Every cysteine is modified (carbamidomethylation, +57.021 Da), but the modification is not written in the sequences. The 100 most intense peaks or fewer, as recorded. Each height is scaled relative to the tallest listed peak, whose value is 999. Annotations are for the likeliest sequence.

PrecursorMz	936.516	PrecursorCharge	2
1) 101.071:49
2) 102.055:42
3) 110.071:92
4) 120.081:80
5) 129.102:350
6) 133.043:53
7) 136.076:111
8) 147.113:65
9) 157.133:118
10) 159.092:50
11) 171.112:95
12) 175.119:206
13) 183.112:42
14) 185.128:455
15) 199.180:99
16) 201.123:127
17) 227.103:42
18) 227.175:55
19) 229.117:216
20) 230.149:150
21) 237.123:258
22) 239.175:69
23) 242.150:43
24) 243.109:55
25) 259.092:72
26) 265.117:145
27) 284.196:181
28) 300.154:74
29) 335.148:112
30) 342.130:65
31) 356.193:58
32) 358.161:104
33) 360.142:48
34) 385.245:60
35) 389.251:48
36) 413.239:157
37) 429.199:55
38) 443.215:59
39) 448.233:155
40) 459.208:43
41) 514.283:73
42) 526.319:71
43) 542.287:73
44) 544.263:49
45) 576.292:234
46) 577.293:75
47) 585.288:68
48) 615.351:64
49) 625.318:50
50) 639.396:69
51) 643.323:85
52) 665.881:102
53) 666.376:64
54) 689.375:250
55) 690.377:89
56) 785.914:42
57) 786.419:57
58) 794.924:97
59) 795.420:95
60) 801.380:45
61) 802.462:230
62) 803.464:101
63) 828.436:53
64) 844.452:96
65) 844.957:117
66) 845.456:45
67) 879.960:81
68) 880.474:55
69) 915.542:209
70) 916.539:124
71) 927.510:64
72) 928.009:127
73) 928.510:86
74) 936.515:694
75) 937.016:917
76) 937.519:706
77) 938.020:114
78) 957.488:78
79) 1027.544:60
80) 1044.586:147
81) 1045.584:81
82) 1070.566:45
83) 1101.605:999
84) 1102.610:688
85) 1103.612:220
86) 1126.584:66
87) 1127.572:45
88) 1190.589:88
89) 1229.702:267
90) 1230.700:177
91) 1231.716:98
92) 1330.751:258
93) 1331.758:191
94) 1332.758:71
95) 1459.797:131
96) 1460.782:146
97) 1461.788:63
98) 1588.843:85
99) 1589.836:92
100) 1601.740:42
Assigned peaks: y1 +R = 175.119 | y2 +C = 335.148 | y3 +L = 448.233 | y4 +Q = 576.292 | y5 +L = 689.375 | y6 +L = 802.462 | y7 +L = 915.542 | y8 +E = 1044.586 | y9 +G = 1101.605 | y10 +K = 1229.702 | y10^2 = 615.351 | y11 +T = 1330.751 | y11^2 = 665.881 | y12 +E = 1459.797 | y13 +E = 1588.843 | y13^2 = 794.924 | y14^2 +V = 844.452 | y15^2 +A = 879.960 | b2 +LA = 185.128 | b3 +V = 284.196 | b4 +E = 413.239 | b5 +E = 542.287 | b6 +T = 643.323 | b8 +KG = 828.436 | b9 +E = 957.488 | b10 +L = 1070.566 | y8-NH3 = 1027.544 | y8-NH3^2 = 514.283 | y13-H2O^2 = 785.914 | y13-NH3^2 = 786.419 | b6-H2O = 625.318 | a2 = 157.133 | a4 = 385.245 | precursor-H2O^2 = 927.510 | precursor-NH3^2 = 928.009 | precursor^2 = 936.515 | internal-AV = 171.112 | internal-LL-CO = 199.180 | internal-VE-CO = 201.123 | internal-LL = 227.175 | internal-VE = 229.117 | internal-TK = 230.149 | internal-LQ = 242.150 | internal-EE = 259.092 | internal-AVE = 300.154 | internal-EET-H2O = 342.130 | internal-VEE = 358.161 | internal-EET = 360.142 | internal-AVEE = 429.199 | internal-VEET = 459.208 | Imm-Q = 101.071 | Imm-E = 102.055 | Imm-C(cam) = 133.043 | y4 13C = 577.293 | y5 13C = 690.377 | y13^2 13C = 795.420 | y6 13C = 803.464 | y14^2 13C = 844.957 | y14^2 13C2 = 845.456 | y7 13C = 916.539 | precursor-NH3^2 13C = 928.510 | precursor^2 13C = 937.016 | precursor^2 13C2 = 937.519 | precursor^2 13C3 = 938.020 | y8 13C = 1045.584 | y9 13C = 1102.610 | y9 13C2 = 1103.612 | y10 13C = 1230.700 | y11 13C = 1331.758 | y11 13C2 = 1332.758 | y13 13C = 1589.836
Interpretation: LAVEETKGELLLQLCR
Confidence: 0.99
Could also be: none found
Chemical formula: C81H142N22O26S; Monoisotopic mass: 1871.0186 Da; Matched intensity: 82%; Cleavages seen: 15 of 15; Protein match: N-alpha-acetyltransferase 15, NatA auxiliary subunit (NAA15, Q9BXJ9); Residues: 224-239; Precursor neutral mass: 1871.017 Da

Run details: Sample species: Homo sapiens. Spectra were acquired by HCD fragmentation.